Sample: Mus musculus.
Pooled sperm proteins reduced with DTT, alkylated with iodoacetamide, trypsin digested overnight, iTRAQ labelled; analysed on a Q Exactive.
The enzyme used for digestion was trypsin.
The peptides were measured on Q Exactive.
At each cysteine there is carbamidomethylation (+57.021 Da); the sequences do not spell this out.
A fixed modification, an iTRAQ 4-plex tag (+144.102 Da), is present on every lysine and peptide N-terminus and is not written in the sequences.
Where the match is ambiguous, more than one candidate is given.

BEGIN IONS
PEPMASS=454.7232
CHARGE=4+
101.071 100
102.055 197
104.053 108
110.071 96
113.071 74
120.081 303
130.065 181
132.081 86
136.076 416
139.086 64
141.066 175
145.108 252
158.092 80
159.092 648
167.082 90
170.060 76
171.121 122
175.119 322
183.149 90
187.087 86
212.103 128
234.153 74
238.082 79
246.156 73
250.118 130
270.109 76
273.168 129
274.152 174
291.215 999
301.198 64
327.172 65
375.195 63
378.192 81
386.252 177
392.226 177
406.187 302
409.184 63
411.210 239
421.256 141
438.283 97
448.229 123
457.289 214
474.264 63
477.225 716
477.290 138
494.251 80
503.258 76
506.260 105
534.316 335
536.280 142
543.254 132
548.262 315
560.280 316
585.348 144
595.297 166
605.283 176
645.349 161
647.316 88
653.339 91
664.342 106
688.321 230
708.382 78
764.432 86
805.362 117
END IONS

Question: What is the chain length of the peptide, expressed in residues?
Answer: Its length is 12 residues.

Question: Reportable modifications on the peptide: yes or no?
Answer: Negative.

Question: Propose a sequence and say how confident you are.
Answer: ETQGMNYWQGWK
Estimated probability: 99%

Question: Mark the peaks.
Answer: 291.215 -> y1, 477.290 -> y2, 534.316 -> y3, 506.260 -> y6^2, 274.152 -> b1, 375.195 -> b2, 503.258 -> b3, 560.280 -> b4, 805.362 -> b6, 645.349 -> y4-NH3, 543.254 -> b4-NH3, 246.156 -> a1, 101.071 -> imm. Q, 102.055 -> imm. E, 104.053 -> imm. M, 136.076 -> imm. Y, 159.092 -> imm. W, 145.108 -> intact tag

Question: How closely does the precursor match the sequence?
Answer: Computed m/z 454.7236, giving -0.9 ppm error.

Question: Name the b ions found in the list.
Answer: b1, b2, b3, b4 and b6.